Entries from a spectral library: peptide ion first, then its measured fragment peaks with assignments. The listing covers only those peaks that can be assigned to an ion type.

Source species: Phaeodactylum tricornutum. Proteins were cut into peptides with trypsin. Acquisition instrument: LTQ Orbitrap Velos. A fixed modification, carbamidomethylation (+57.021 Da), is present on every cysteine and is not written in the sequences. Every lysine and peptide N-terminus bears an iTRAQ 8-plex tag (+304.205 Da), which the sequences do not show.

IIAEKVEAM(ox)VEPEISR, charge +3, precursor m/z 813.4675
175.119 11 y1
305.210 16 intact tag
390.301 5 a1
418.293 31 b1
531.376 11 b2
582.377 7 b5 2+
601.331 24 y5
631.918 9 b6 2+
696.438 10 b7 2+
730.372 5 y6
731.460 6 b4
731.960 6 b8 2+
792.130 100 precursor-CH4SO 3+
805.470 5 b9 2+
829.434 5 y7
854.456 6 y12 2+
912.477 7 y8-CH4SO
919.534 5 b11 2+
954.508 5 y14 2+
979.046 16 y15-CH4SO 2+
1011.042 17 y15 2+
1176.558 5 y10
Estimated confidence: 99%